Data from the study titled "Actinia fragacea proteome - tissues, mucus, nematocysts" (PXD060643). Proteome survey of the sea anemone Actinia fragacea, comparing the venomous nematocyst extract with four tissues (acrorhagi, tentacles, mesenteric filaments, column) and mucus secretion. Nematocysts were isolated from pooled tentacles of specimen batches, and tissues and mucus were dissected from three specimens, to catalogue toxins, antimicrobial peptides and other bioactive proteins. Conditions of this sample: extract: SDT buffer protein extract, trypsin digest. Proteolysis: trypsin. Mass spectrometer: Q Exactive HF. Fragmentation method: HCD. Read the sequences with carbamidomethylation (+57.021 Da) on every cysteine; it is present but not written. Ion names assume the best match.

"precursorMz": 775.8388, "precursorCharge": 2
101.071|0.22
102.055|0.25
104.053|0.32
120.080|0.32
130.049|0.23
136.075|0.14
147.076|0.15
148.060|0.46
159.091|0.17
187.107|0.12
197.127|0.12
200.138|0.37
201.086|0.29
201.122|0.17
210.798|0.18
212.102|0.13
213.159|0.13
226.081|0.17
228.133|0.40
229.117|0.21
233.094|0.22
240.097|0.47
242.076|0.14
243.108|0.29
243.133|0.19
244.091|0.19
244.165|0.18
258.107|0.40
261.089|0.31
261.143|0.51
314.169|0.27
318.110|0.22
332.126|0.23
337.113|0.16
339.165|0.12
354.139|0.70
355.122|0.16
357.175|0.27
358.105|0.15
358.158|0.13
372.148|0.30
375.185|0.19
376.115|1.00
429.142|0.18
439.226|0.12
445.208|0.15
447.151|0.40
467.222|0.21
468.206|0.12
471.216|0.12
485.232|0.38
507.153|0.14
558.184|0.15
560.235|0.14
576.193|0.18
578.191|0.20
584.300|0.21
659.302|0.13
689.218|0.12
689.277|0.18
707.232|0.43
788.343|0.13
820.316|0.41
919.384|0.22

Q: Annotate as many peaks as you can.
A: y1 +E (148.060) | y2 +L (261.143) | y3 +N (375.185) | b2 +ME (261.089) | b3 +D (376.115) | b4 +M (507.153) | b5 +A (578.191) | b6 +E (707.232) | b7 +L (820.316) | b8 +V (919.384) | y1-H2O (130.049) | y2-H2O (243.133) | y3-H2O (357.175) | y3-NH3 (358.158) | y4-H2O (485.232) | b3-H2O (358.105) | b6-H2O (689.218) | a2 (233.094) | internal-AEL (314.169) | internal-DMA (318.110) | internal-MAE (332.126) | internal-EQN-H2O (354.139) | internal-EQN (372.148) | internal-MAEL (445.208) | internal-EDMA (447.151) | internal-VEQN (471.216) | immonium Q (101.071) | immonium E (102.055) | immonium M (104.053)

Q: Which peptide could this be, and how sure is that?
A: MEDMAELVEQNLE
Certainty: 0.99
Not ruled out: none close

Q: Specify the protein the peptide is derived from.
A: Tropomyosin-2-like (LOC116295717, A0A6P8I3W1, Actinia tenebrosa), residues 240 to 252.

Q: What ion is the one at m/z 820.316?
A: m/z 820.316 represents b7, namely the first 7 residues (MEDMAEL), charge 1+.

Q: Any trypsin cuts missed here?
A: None present.

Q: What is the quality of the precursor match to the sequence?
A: Calc. m/z 775.8393, error -0.6 ppm.